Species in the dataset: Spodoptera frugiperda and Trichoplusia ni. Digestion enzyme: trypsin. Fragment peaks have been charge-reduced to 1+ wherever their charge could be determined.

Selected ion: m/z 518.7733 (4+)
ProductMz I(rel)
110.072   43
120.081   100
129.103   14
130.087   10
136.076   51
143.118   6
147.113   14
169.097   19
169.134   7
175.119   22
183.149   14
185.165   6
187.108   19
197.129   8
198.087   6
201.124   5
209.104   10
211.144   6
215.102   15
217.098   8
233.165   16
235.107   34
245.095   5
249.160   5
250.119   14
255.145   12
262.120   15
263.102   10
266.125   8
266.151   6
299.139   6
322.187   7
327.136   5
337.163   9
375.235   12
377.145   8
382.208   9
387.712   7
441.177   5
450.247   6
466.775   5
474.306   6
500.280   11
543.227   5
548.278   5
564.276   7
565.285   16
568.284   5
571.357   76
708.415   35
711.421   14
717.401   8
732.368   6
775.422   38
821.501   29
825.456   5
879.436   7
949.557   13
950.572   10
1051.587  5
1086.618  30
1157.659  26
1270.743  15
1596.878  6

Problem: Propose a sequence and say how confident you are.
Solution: VDFNYYLAHQLHPVISR
Confidence: 0.99

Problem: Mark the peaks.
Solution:
- 110.072: immonium H
- 120.081: immonium F
- 136.076: immonium Y
- 169.134: internal PV-CO
- 175.119: y1
- 187.108: a2
- 197.129: internal PV
- 201.124: internal IS
- 209.104: internal AH
- 215.102: b2
- 235.107: internal DF-CO
- 262.120: internal FN
- 263.102: internal DF
- 266.125: internal HQ
- 299.139: internal YY-CO
- 322.187: internal LAH
- 327.136: internal YY
- 337.163: internal AHQ
- 375.235: y3
- 377.145: internal DFN
- 441.177: internal NYY
- 450.247: internal LAHQ
- 466.775: y8-NH3++
- 474.306: y4
- 571.357: y5
- 708.415: y6
- 717.401: y12++
- 821.501: y7
- 949.557: y8
- 1086.618: y9
- 1157.659: y10
- 1270.743: y11
- 1596.878: y13